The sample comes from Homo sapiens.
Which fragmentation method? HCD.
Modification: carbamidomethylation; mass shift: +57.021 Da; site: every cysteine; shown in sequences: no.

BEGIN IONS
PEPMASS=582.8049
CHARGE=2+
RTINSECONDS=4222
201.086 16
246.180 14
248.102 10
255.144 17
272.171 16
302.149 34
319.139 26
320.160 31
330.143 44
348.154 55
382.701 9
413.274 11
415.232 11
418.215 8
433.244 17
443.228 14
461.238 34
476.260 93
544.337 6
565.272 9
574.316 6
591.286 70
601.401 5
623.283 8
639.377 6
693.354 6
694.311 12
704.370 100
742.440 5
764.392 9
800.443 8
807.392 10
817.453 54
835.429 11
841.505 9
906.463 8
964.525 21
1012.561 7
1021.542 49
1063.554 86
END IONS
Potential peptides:
  [Acetyl]-TGFILDGFPR (confident)
Mods: acetylation on the N-terminus; Monoisotopic mass: 1163.5975 Da; Precursor mass error: -1.9 ppm; Explained intensity: 69%; Source protein: Adenylate kinase 9 (AK9, Q5TCS8); Taxon: Homo sapiens; Precursor neutral mass: 1163.595 Da; Order taken from the database: G7-F8, P9-R10
Matched peaks:
272.171 y2
476.260 y4
591.286 y5
704.370 y6
817.453 y7
964.525 y8
1021.542 y9
201.086 b2
348.154 b3
461.238 b4
574.316 b5
255.144 y2-NH3
330.143 b3-H2O
443.228 b4-H2O
320.160 a3
433.244 a4
302.149 int GFP